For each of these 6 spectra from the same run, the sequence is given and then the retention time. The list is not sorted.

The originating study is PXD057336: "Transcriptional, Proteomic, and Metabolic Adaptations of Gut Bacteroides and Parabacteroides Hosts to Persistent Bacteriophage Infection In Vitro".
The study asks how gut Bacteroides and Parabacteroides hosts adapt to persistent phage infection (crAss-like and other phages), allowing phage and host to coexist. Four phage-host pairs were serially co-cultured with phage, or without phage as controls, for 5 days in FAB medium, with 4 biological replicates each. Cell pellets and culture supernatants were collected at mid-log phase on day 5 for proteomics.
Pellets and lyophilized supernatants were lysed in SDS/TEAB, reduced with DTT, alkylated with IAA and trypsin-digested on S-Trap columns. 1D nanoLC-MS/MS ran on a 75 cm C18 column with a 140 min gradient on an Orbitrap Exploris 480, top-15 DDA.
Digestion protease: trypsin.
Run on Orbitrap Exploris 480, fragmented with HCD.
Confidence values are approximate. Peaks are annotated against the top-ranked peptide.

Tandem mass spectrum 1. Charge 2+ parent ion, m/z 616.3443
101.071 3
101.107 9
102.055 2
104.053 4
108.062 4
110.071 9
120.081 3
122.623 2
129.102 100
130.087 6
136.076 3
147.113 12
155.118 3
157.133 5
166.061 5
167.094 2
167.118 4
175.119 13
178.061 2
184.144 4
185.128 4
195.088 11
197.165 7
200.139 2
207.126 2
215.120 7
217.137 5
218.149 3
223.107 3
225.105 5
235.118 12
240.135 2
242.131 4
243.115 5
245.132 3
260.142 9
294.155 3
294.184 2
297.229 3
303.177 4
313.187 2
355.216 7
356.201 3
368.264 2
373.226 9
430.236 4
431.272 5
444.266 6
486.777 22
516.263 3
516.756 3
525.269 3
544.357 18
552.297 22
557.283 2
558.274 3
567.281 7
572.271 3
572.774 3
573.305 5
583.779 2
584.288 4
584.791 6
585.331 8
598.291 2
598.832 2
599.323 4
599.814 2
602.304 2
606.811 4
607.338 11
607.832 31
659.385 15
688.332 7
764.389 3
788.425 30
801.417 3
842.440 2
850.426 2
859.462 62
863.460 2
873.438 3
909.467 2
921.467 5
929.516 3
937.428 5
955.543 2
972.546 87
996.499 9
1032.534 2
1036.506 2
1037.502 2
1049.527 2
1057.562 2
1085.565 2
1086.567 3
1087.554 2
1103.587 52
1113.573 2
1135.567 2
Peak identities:
m/z 175.119: y1
m/z 303.177: y2
m/z 431.272: y3
m/z 544.357: y4
m/z 659.385: y5
m/z 788.425: y6
m/z 859.462: y7
m/z 430.236: y7^2
m/z 972.546: y8
m/z 486.777: y8^2
m/z 1103.587: y9
m/z 552.297: y9^2
m/z 260.142: b2
m/z 373.226: b3
m/z 444.266: b4
m/z 573.305: b5
m/z 688.332: b6
m/z 801.417: b7
m/z 929.516: b8
m/z 1057.562: b9
m/z 842.440: y7-17
m/z 1086.567: y9-17
m/z 242.131: b2-18
m/z 243.115: b2-17
m/z 355.216: b3-18
m/z 356.201: b3-17
m/z 101.107: a1
m/z 607.338: p-18^2
m/z 607.832: p-17^2
m/z 157.133: internal LA-28
m/z 185.128: internal LA
m/z 217.137: internal ML-28
m/z 245.132: internal ML
m/z 101.071: Q immonium
m/z 102.055: E immonium
m/z 104.053: M immonium
What it could be:
1) KMLAEDLKQR - 0.99
Retention time: 37.5 min

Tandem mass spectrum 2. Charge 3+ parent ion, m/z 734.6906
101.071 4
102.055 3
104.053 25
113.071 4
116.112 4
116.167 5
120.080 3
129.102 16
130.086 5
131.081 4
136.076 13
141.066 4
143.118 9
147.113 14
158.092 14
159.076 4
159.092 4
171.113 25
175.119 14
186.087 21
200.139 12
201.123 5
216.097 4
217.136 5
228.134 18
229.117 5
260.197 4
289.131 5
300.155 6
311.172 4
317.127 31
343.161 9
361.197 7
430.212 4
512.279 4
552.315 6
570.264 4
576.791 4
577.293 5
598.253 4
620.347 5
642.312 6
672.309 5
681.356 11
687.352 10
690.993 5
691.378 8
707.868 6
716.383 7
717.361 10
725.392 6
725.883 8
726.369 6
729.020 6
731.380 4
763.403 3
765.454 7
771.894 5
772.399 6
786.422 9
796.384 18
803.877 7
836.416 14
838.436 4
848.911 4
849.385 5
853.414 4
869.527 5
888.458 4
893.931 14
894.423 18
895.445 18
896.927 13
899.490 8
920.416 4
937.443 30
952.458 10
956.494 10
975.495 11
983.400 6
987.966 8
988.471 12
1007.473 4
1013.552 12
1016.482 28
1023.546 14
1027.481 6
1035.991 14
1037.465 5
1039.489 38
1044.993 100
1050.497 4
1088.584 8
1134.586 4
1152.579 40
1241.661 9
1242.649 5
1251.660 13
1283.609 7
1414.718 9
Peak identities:
m/z 175.119: y1
m/z 552.315: y4
m/z 681.356: y5
m/z 796.384: y6
m/z 895.445: y7
m/z 1023.546: y8
m/z 512.279: y8^2
m/z 1152.579: y9
m/z 576.791: y9^2
m/z 1251.660: y10
m/z 1414.718: y11
m/z 707.868: y11^2
m/z 771.894: y12^2
m/z 836.416: y13^2
m/z 893.931: y14^2
m/z 937.443: y15^2
m/z 987.966: y16^2
m/z 1016.482: y17^2
m/z 1044.993: y18^2
m/z 171.113: b2
m/z 228.134: b3
m/z 158.092: y1-17
m/z 1134.586: y9-18
m/z 1007.473: y17-18^2
m/z 1035.991: y18-18^2
m/z 311.172: b4-18
m/z 143.118: a2
m/z 200.139: a3
m/z 729.020: p-17^3
m/z 131.081: internal GT-28
m/z 141.066: internal GT-18
m/z 159.076: internal GT
m/z 201.123: internal VE-28
m/z 216.097: internal GGT
m/z 229.117: internal VE
m/z 101.071: Q immonium
m/z 102.055: E immonium
m/z 136.076: Y immonium
m/z 577.293: y9^2 iso1
m/z 772.399: y12^2 iso1
m/z 988.471: y16^2 iso1
What it could be:
1) IGGTSDEQYVEKVDEYTIR - 0.99
Likely also present: NAMLSNM(+15.99)AC(+57.02)SLIK (2+), giving y1 147.113, b2 186.087, y2 260.197, b3 317.127, b4 430.212, y5 620.347, y6 691.378, y8 952.458, y9 1039.489, y11 1283.609
Retention time: 67.3 min

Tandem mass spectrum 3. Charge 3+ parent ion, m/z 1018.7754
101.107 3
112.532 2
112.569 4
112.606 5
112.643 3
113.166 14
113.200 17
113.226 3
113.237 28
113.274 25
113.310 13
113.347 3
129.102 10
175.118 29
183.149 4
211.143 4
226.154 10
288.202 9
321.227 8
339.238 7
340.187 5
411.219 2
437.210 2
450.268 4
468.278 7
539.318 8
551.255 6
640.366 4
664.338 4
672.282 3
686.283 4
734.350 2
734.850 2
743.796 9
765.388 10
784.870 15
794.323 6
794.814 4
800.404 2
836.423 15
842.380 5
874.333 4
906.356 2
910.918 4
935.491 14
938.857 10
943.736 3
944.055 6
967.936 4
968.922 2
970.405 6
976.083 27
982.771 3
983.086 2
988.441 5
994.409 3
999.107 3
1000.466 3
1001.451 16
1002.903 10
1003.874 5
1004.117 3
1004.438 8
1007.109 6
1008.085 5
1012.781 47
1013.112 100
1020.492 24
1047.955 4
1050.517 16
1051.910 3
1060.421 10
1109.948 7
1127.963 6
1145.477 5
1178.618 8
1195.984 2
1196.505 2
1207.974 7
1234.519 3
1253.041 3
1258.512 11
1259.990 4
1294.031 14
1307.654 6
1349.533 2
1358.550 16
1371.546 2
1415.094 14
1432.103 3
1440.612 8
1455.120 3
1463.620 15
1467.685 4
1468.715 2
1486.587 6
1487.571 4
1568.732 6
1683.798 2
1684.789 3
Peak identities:
m/z 175.118: y1
m/z 437.210: y3
m/z 551.255: y4
m/z 664.338: y5
m/z 765.388: y6
m/z 836.423: y7
m/z 935.491: y8
m/z 1050.517: y9
m/z 1178.618: y10
m/z 1307.654: y11
m/z 1467.685: y12
m/z 734.350: y12^2
m/z 1568.732: y13
m/z 784.870: y13^2
m/z 842.380: y14^2
m/z 910.918: y15^2
m/z 967.936: y17^2
m/z 1047.955: y18^2
m/z 1127.963: y19^2
m/z 1207.974: y20^2
m/z 1258.512: y21^2
m/z 1294.031: y22^2
m/z 1358.550: y23^2
m/z 1415.094: y24^2
m/z 1463.620: y25^2
m/z 976.083: y25^3
m/z 226.154: b2
m/z 339.238: b3
m/z 468.278: b4
m/z 539.318: b5
m/z 640.366: b6
m/z 800.404: b7
m/z 1234.519: b11
m/z 1371.546: b12
m/z 686.283: b12^2
m/z 1486.587: b13
m/z 743.796: b13^2
m/z 794.323: b14^2
m/z 874.333: b15^2
m/z 938.857: b16^2
m/z 1002.903: b17^2
m/z 1060.421: b18^2
m/z 1109.948: b19^2
m/z 1145.477: b20^2
m/z 1195.984: b21^2
m/z 1440.612: b25^2
m/z 1349.533: y23-18^2
m/z 1455.120: y25-17^2
m/z 321.227: b3-18
m/z 450.268: b4-18
m/z 1051.910: b18-17^2
m/z 1432.103: b25-17^2
m/z 101.107: a1
m/z 1012.781: p-18^3
m/z 1013.112: p-17^3
m/z 183.149: internal PL-28
m/z 211.143: internal PL
m/z 340.187: internal PLE
m/z 734.850: y12^2 iso1
What it could be:
1) KPLEATC(+57.02)C(+57.02)C(+57.02)GGHDTC(+57.02)EKDVATLNFDR - 0.99
Retention time: 50.5 min

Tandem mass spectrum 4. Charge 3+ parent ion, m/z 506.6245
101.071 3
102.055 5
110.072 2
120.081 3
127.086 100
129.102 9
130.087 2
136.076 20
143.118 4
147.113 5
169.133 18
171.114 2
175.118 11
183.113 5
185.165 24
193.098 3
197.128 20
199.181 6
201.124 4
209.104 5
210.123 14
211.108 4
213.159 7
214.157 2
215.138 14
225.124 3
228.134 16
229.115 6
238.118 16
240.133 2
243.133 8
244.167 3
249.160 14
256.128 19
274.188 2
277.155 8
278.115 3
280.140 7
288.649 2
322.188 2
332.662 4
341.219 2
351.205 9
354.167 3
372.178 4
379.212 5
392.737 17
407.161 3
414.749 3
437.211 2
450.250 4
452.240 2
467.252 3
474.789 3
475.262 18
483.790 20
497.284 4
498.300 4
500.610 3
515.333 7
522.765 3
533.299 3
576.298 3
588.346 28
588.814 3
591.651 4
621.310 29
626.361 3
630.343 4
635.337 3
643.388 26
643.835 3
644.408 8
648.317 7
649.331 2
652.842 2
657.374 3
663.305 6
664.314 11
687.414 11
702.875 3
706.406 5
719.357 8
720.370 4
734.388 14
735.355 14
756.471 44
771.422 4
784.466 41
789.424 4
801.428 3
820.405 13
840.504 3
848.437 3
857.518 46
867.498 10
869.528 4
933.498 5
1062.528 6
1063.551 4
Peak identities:
m/z 175.118: y1
m/z 475.262: y4
m/z 588.346: y5
m/z 687.414: y6
m/z 784.466: y7
m/z 392.737: y7^2
m/z 209.104: b2
m/z 280.140: b3
m/z 379.212: b4
m/z 450.250: b5
m/z 621.310: b7
m/z 734.388: b8
m/z 110.072: H immonium
What it could be:
1) AHAVANGLPVISVNR - 0.99
Likely also present: IVELELTADEKEK (3+), giving y1 147.113, b2 213.159, y5 648.317, y6 719.357, y7 820.405, y9 1062.528
Retention time: 58.2 min

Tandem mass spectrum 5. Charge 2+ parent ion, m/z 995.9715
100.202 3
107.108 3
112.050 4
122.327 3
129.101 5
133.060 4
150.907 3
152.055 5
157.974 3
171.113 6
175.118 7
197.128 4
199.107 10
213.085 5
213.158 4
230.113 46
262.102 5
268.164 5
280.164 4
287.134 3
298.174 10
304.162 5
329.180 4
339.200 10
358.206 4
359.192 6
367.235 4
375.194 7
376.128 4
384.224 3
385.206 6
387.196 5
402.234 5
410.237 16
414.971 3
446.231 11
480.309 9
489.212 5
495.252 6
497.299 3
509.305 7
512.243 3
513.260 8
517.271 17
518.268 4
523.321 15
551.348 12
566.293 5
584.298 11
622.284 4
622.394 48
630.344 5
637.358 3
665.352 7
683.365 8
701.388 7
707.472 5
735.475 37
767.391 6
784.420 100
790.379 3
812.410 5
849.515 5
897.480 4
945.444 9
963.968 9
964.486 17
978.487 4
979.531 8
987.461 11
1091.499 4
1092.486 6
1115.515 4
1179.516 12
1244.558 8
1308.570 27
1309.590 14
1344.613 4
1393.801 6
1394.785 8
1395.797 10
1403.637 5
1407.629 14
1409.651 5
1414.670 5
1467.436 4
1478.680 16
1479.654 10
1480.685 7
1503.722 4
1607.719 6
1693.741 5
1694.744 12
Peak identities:
m/z 175.118: y1
m/z 304.162: y2
m/z 375.194: y3
m/z 446.231: y4
m/z 517.271: y5
m/z 630.344: y6
m/z 701.388: y7
m/z 1092.486: y10
m/z 1179.516: y11
m/z 1308.570: y12
m/z 1407.629: y13
m/z 1478.680: y14
m/z 1693.741: y16
m/z 945.444: y18^2
m/z 199.107: b2
m/z 298.174: b3
m/z 385.206: b4
m/z 513.260: b5
m/z 584.298: b6
m/z 683.365: b7
m/z 812.410: b8
m/z 287.134: y2-17
m/z 1244.558: y12-64
m/z 1414.670: y14-64
m/z 280.164: b3-18
m/z 495.252: b5-18
m/z 566.293: b6-18
m/z 665.352: b7-18
m/z 171.113: a2
m/z 963.968: p-64^2
m/z 987.461: p-17^2
What it could be:
1) TPVSQAVESM(+15.99)EDAIAAAER - 0.99
Retention time: 112.1 min

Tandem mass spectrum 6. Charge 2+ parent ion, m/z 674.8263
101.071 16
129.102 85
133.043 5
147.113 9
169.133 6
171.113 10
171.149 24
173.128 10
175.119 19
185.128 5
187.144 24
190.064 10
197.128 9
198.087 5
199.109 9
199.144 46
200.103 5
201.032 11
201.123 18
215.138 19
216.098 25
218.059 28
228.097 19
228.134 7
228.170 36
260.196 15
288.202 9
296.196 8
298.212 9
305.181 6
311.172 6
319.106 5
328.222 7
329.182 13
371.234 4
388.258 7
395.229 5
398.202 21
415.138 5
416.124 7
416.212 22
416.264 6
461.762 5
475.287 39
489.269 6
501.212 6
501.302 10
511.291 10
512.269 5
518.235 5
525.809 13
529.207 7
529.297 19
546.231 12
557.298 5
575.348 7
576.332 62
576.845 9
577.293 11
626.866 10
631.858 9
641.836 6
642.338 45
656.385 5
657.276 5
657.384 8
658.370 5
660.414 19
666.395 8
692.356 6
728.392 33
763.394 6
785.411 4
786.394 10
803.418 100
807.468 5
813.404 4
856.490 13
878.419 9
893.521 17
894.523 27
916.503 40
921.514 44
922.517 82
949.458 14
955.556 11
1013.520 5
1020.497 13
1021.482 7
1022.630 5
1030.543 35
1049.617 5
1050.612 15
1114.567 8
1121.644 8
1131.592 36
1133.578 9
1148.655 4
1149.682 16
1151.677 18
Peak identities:
m/z 175.119: y1
m/z 288.202: y2
m/z 416.264: y3
m/z 803.418: y6
m/z 916.503: y7
m/z 1030.543: y8
m/z 1131.592: y9
m/z 218.059: b2
m/z 319.106: b3
m/z 546.231: b5
m/z 786.394: y6-17
m/z 1013.520: y8-17
m/z 1114.567: y9-17
m/z 557.298: y9-18^2
m/z 415.138: b4-18
m/z 416.124: b4-17
m/z 529.207: b5-17
m/z 190.064: a2
m/z 518.235: a5
m/z 311.172: internal TNL-18
m/z 329.182: internal TNL
m/z 101.071: Q immonium
m/z 133.043: C(cam) immonium
What it could be:
1) GC(+57.02)TNLQVC(+57.02)QLR - 0.99
Retention time: 51.4 min